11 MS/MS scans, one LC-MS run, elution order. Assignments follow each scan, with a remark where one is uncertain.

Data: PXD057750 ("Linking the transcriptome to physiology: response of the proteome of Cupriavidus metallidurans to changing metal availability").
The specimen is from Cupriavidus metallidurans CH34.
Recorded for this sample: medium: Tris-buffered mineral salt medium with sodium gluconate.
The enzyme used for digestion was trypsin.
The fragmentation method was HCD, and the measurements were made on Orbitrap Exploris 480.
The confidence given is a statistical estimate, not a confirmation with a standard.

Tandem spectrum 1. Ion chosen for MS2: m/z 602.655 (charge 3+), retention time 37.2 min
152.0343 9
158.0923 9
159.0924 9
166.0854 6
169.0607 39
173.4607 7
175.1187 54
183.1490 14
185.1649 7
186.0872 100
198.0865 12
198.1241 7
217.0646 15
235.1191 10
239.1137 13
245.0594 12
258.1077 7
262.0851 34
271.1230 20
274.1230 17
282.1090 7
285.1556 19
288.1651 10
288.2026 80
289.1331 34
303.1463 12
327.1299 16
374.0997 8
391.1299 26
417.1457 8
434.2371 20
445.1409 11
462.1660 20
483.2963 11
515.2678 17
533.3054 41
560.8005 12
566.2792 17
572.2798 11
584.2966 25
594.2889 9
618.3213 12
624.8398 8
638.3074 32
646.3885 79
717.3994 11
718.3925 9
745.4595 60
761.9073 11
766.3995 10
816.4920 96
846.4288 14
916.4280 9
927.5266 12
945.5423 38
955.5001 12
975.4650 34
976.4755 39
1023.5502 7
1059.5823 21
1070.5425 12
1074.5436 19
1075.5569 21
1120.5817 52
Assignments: y1 +F = 166.09, y2 +H = 303.15, y5 +PHT = 638.31, y6 +K = 766.40, y9 +GSI = 1023.55, y10 +P = 1120.58, y10^2 = 560.80, y11^2 +K = 624.84, b2 +GQ = 186.09, b3 +V = 285.16, b2-NH3 = 169.06, a2 = 158.09, int(PGSIK) = 483.30
Sequence: GQVLC(cam)KPGSIKPHTHF (very strong, 99%)
Molecular formula: C81H128N24O21S
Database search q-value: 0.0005
Protein: Elongation factor Tu (tuf1, Q1LI13)
Peptide ends: one end was not made by the enzyme

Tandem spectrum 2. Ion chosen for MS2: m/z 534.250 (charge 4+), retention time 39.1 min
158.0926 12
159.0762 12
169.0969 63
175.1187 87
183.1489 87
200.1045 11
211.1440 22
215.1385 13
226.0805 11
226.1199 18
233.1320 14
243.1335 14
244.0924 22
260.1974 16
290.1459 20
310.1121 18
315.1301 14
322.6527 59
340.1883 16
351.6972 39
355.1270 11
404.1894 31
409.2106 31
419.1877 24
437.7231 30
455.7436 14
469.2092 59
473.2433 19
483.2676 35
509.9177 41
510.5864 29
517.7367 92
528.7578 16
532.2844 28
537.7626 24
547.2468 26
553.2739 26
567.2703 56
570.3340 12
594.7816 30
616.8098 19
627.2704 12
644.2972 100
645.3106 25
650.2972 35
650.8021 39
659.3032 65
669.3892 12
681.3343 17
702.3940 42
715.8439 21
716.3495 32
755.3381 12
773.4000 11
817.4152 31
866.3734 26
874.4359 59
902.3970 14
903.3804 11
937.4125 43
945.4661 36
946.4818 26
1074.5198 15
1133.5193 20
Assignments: y1 +R = 175.12, y2 +D = 290.15, y3 +E = 419.19, y4 +Q = 547.25, y5 +P = 644.30, y5^2 = 322.65, b3 +GDH = 310.11, b8 = 866.37, b9 +A = 937.41, b9^2 = 469.21, b10^2 +P = 517.74, b11^2 +V = 567.27, b12^2 +V = 616.81, y1-NH3 = 158.09, y5-NH3 = 627.27, y6-H2O = 755.34
Sequence: GDHLGRN(deam)DAPVVEEPQEDR (strong, 95%)
Molecular formula: C87H136N28O35
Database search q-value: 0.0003
Protein: Small ribosomal subunit protein uS3 (rpsC, Q1LI43)

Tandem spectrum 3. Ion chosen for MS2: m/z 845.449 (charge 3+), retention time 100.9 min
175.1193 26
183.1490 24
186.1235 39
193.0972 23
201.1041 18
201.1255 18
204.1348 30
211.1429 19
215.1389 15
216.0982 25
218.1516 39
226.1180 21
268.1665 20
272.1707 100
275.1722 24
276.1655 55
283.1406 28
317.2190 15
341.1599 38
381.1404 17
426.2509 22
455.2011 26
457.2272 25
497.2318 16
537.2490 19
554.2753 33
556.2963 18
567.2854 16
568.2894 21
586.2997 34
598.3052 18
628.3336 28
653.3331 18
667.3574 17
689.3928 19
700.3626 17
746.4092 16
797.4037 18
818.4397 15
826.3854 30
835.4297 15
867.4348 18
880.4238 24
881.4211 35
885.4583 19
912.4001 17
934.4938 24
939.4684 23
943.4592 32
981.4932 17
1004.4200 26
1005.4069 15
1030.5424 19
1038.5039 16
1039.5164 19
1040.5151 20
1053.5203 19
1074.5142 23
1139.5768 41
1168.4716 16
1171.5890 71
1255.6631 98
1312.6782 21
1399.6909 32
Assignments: y2 +AK = 218.15, y3 +V = 317.22, y7 = 689.39, y11 = 1030.54, y14 +PGA = 1255.66, y14^2 = 628.33, y17^2 +DNK(cam) = 835.43, y19^2 +VV = 934.49, b2 +LP = 211.14, b3 +G = 268.17, b5 +WN = 568.29, b6 +V = 667.36, y2-NH3 = 201.13, a2 = 183.15, int(PGA) = 226.12, int(PGAG) = 283.14, int(PGW) = 341.16, int(PGWN) = 455.20, int(PGWNV) = 554.28
Sequence: LPGWNVVVDNK(cam)PGAGGNIGSDIVAK (very weak, 35%)

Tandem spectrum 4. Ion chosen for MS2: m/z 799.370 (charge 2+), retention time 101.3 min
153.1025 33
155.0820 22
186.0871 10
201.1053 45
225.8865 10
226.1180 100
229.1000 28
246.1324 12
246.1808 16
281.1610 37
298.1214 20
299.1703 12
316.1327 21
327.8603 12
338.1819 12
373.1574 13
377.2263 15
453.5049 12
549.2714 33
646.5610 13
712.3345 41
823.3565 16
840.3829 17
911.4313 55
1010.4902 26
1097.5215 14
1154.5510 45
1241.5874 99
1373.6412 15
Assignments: y2 +VK = 246.18, y3 +M = 377.23, y5 +GD = 549.27, y6 +Y = 712.33, y7 +Q = 840.38, y8 +A = 911.43, y9 +V = 1010.49, y10 +S = 1097.52, y11 +G = 1154.55, y12 +S = 1241.59, b3 +AGP = 226.12, y7-NH3 = 823.36, int(GP) = 155.08, int(PM-CO) = 201.11, int(PM) = 229.10, int(PMS-H2O) = 298.12, int(VAQ) = 299.17, int(PMS) = 316.13
Sequence: AGPMSGSVAQYGDMVK (very strong, 99%)
Molecular formula: C67H108N18O23S2
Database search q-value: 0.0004
Protein: Leucine/isoleucine/valine transporter subunit, periplasmic-binding component of ABC superfamily (livK1, Q1LKG9)
Peptide ends: one end was not made by the enzyme

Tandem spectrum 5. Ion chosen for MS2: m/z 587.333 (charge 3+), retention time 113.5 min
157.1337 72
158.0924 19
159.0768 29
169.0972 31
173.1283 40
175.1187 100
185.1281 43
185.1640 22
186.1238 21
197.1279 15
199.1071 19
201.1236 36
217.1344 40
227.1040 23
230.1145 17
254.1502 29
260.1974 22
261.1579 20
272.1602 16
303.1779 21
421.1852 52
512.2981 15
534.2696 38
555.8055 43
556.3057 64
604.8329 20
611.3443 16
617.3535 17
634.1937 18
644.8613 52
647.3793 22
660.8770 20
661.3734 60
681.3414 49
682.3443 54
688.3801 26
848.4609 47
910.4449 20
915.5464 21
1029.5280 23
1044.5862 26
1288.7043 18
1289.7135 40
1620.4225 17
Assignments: y2 +IK = 260.20, y5 +DEL = 617.35, y7 +LK(cam) = 915.55, y8 +E = 1044.59, y10 +PF = 1288.70, y10^2 = 644.86, y11^2 +S = 688.38, b2 +LA = 185.13, b3 +S = 272.16, b3-H2O = 254.15, a2 = 157.13
Sequence: LASLSPFELK(cam)DELIK (moderate, 70%)

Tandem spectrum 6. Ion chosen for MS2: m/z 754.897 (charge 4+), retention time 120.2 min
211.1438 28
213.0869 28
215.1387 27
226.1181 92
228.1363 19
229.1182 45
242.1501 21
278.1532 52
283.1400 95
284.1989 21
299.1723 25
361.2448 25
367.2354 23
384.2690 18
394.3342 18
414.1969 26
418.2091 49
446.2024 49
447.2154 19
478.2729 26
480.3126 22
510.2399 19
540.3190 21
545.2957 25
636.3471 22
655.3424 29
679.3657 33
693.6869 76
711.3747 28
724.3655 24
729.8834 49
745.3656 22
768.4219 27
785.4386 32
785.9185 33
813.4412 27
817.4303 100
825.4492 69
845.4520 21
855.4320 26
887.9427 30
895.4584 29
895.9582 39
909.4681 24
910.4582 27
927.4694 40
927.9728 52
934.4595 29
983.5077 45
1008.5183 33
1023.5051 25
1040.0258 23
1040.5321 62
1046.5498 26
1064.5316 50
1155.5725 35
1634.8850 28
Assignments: y2 +MK = 278.15, y4 +TV = 478.27, y6 +M(ox)V = 724.37, y8 +HK(cam) = 1046.55, y13^2 = 817.43, y13^3 = 545.30, y15^2 +GY = 927.47, y17^2 +PQ = 1040.03, y17^3 = 693.69, b3 +AGL = 242.15, b6 +QGL = 540.32, b7 +D = 655.34, b8 +I = 768.42, b9 +G = 825.45, int(PQG) = 283.14, int(IGI) = 284.20, int(GLQ) = 299.17, int(QGLD) = 414.20, int(PQGY) = 446.20, y15^2 13C = 927.97
Sequence: AGLQGLDIGIPQGYPDYVLHK(cam)M(ox)VTVMK (weak, 55%) / AGLQGLDIGIPQGYPDYVLH(cam)KM(ox)VTVMK (very weak, 20%)
The fragments leave the site open.

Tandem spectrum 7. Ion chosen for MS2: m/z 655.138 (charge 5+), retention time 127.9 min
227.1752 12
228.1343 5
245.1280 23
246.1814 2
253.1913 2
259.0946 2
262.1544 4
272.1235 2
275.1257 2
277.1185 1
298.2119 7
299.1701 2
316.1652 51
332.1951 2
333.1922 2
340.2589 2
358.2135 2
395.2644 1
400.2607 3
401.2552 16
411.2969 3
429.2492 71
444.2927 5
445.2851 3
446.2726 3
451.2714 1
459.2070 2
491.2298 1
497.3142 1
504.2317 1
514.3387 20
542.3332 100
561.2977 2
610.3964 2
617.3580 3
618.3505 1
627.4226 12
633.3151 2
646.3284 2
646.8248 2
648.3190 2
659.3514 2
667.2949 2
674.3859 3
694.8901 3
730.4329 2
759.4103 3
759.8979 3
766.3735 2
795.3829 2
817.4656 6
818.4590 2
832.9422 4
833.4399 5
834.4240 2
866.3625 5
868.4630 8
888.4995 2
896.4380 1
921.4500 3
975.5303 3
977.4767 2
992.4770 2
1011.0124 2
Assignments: no ion series assigned
Sequence: no peptide assigned

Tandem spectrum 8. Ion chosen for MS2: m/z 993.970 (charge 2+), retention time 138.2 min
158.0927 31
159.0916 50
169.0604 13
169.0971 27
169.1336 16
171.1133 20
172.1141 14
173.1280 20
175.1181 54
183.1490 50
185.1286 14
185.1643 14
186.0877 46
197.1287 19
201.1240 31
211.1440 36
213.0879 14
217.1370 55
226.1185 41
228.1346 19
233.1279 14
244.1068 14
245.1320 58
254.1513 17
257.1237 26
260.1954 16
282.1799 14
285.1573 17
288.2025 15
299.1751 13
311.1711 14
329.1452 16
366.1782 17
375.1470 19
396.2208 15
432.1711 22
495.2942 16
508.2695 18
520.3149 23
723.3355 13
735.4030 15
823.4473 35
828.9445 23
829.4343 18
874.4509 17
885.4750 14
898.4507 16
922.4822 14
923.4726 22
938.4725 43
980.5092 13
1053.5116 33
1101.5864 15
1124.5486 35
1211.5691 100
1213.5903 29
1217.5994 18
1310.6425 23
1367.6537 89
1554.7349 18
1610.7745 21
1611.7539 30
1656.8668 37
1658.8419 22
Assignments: y1 +R = 175.12, y2 +L = 288.20, y6 = 823.45, y7 +D = 938.47, y8 +D = 1053.51, y9 +A = 1124.55, y10 +S = 1211.57, y11 +V = 1310.64, y12 +G = 1367.65, y14 +GW = 1610.77, b2 +ML = 245.13, y1-NH3 = 158.09, a2 = 217.14, int(MGW) = 375.15, int(MGWG) = 432.17, imm W = 159.09
Sequence: MLMGWGVSADDC(cam)YLVLR selected as M+1 (very strong, 99%)
Molecular formula: C87H136N22O25S3
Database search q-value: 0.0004
Protein: Cystathionine beta-lyase, PLP-dependent (metC, Q1LNM9)

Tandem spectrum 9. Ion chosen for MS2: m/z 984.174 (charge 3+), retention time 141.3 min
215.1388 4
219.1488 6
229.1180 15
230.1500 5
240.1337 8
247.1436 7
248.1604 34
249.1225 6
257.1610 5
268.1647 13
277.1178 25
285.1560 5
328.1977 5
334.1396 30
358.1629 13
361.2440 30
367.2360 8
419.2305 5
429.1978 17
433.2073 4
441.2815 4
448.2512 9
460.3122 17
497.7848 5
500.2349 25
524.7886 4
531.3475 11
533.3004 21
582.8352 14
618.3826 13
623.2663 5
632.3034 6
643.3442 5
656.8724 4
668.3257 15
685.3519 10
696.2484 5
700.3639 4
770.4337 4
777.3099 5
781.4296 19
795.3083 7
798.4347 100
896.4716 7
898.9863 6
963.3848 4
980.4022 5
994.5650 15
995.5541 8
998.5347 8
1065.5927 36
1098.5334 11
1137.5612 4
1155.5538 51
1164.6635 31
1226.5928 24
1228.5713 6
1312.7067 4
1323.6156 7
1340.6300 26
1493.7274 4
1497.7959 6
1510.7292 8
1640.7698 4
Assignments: y2 +TK = 248.16, y3 +I = 361.24, y4 +V = 460.31, y5 +A = 531.35, y6 +S = 618.38, y8 +DY = 896.47, y10 +DS = 1098.53, y11 +G = 1155.55, y12 +A = 1226.59, y13 +N = 1340.63, y15 +GI = 1510.73, b2 +DL = 229.12, b3 +E = 358.16, b4 +A = 429.20, b5 +A = 500.23, b6 +K(cam) = 685.35, b7 +I = 798.43, b8^2 +P = 448.25, b9 +V = 994.57, b9^2 = 497.78, b10 +A = 1065.59, b10^2 = 533.30, b11 +V = 1164.66, b11^2 = 582.84, b14 +FEG = 1497.80, y2-H2O = 230.15, y13-NH3 = 1323.62, b6-NH3 = 668.33, b10-NH3^2 = 524.79, int(IT) = 215.14, int(VF-CO) = 219.15, int(VF) = 247.14, int(FE-CO) = 249.12, int(AK(cam)) = 257.16, int(PVA) = 268.16, int(FE) = 277.12, int(GIN) = 285.16, int(AAK(cam)) = 328.20, int(FEG) = 334.14, int(PVAV) = 367.24, int(VFEG) = 433.21, int(AAK(cam)I) = 441.28, int(PVAVFE) = 643.34
Sequence: DLEAAK(cam)IPVAVFEGINAGDSDYSAVITK (strong, 90%)
Molecular formula: C131H208N32O45
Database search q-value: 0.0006
Protein: Leucine/isoleucine/valine transporter subunit, periplasmic-binding component of ABC superfamily (livK1, Q1LKG9)

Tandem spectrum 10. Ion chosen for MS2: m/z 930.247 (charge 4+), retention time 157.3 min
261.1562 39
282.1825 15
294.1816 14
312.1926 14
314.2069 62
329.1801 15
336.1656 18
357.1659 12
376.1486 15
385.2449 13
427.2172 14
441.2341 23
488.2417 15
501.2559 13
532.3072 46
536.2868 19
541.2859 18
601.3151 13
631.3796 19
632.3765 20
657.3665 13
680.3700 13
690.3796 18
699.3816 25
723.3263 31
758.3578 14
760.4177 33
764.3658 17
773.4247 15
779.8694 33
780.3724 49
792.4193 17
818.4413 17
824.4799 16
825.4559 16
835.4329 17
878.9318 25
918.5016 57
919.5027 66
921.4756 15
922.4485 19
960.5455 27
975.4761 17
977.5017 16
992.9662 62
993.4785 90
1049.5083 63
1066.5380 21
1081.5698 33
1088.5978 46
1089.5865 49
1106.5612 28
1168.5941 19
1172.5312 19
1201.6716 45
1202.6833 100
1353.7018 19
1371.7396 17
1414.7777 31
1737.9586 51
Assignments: y8 = 918.50, y9 +Y = 1081.57, y9^2 = 541.29, b13^2 = 723.33, b14^2 +I = 779.87, b16^2 +PT = 878.93, b18^2 +ID = 992.97, b19^2 +L = 1049.51, y6-NH3 = 657.37, y6-NH3^2 = 329.18, y24-NH3^2 = 1353.70, int(IPT-H2O) = 294.18, int(IPT) = 312.19, int(PTID) = 427.22, b14^2 13C = 780.37, y8 13C = 919.50
Sequence: DLPEHM(ox)AALAEHNIPTIDLLVVNLYPFQQTVAK selected as M+1 (weak, 50%)

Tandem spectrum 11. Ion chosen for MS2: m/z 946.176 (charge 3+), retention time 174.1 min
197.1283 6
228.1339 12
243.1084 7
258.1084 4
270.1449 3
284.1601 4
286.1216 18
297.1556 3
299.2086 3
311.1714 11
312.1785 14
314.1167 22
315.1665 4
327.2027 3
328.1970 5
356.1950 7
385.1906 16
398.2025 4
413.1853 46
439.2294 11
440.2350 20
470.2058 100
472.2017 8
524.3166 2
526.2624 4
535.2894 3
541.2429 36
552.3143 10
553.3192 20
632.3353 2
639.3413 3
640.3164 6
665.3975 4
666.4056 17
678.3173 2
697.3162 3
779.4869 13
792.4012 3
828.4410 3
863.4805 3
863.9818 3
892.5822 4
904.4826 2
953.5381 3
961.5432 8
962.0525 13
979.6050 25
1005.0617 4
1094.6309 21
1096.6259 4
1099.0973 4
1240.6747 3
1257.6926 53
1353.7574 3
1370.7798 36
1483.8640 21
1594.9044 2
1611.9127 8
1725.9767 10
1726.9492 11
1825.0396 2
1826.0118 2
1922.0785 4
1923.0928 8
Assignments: y2 +HR = 312.18, y3 +Q = 440.24, y4 +L = 553.32, y5 +L = 666.41, y6 +L = 779.49, y7 +L = 892.58, y8 +S = 979.61, y9 +D = 1094.63, y10 +Y = 1257.69, y11 +I = 1370.78, y12 +L = 1483.86, y13 +Q = 1611.91, y14 +N = 1725.98, y14^2 = 863.48, y15 +V = 1825.04, y16 +P = 1922.08, y16^2 = 961.54, y17^2 +S = 1005.06, y19^2 +ST = 1099.10, b3 +C(pyrocam)GI = 314.12, b4 +V = 413.19, b5 +G = 470.21, b6 +A = 541.24, b7 +V = 640.32, y10-NH3 = 1240.67, y11-NH3 = 1353.76, y13-NH3 = 1594.90, a3 = 286.12, a4 = 385.19, int(PV) = 197.13, int(VGA) = 228.13, int(NQ) = 243.11, int(SPV) = 284.16, int(PVN) = 311.17, int(GAVS) = 315.17, int(GIVG) = 327.20, int(NQL) = 356.20, int(SPVN) = 398.20, int(PVNQ) = 439.23, int(PVNQL) = 552.31, int(PVNQLI) = 665.40, y14^2 13C = 863.98, y16^2 13C = 962.05, y16 13C = 1923.09
Sequence: C(pyrocam)GIVGAVSTSPVNQLIYDSLLLLQHR (moderate, 70%)